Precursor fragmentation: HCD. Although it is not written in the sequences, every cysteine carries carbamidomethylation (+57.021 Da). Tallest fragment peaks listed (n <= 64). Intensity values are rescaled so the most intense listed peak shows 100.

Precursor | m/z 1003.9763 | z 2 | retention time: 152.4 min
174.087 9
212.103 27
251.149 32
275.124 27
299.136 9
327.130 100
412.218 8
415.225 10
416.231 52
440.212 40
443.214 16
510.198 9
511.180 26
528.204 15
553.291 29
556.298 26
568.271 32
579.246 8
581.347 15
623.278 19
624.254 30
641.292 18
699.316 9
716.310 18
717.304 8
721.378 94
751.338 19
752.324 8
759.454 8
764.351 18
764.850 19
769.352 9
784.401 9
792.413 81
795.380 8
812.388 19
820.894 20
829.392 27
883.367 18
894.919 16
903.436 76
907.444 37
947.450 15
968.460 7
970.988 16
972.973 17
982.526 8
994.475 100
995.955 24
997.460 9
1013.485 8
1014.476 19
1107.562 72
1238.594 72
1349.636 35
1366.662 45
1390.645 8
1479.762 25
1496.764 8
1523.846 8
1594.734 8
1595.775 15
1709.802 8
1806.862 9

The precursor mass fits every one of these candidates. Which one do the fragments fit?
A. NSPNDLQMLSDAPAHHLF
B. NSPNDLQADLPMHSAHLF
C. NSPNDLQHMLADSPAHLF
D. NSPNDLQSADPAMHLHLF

(A)
Number of matched b and y ions: 16 for A, 9 for B, 9 for C and 9 for D.

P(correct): 99%
Labelled peaks:
174.087 a2
212.103 int. PN
251.149 int. HL
275.124 int. HH
299.136 b3
327.130 int. PND
416.231 y3
440.212 int. PNDL
443.214 int. PAHH
510.198 b5-H2O
511.180 b5-NH3
528.204 b5
553.291 y4
556.298 int. PAHHL
568.271 int. PNDLQ
623.278 b6-H2O
624.254 b6-NH3
641.292 b6
699.316 int. PNDLQM
721.378 y6
751.338 b7-H2O
752.324 b7-NH3
769.352 b7
792.413 y7
883.367 b8-NH3
894.919 y16-NH3++
903.436 y16++
907.444 y8
994.475 y9
1013.485 b9
1107.562 y10
1238.594 y11
1349.636 y12-NH3
1366.662 y12
1479.762 y13